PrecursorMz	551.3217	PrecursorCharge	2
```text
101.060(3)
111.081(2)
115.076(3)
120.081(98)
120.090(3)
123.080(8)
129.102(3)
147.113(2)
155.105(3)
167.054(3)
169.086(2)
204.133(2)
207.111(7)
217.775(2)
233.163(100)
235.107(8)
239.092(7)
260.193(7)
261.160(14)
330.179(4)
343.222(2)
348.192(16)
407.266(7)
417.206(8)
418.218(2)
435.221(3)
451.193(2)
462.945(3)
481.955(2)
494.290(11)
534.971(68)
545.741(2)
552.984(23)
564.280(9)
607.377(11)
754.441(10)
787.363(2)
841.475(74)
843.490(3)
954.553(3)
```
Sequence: FISFLSFLK
Est. probability: 99%
Also possible: none close
Mods: none | Chemical formula: C57H84N10O12 | Monoisotopic mass: 1100.6270 Da | Error: +1.7 ppm | Share of listed intensity explained: 70% | Protein: Alanine racemase 2 (alr2, P94494) | Neutral mass: 1100.629 Da
Assignments: 233.163 a2, 120.081 Imm-F, 841.475 y7, 348.192 b3, 261.160 b2, 607.377 y5, 494.290 y4, 754.441 y6, 235.107 SF internal, 260.193 y2, 407.266 y3, 207.111 SF-CO internal, 330.179 b3-H2O, 954.553 y8, 435.221 SFLS internal, 129.102 y1-H2O, 147.113 y1

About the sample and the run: Species: Bacillus subtilis. Sample conditions: strain: NCIB3610. Digest: trypsin. Acquisition was done on Q Exactive.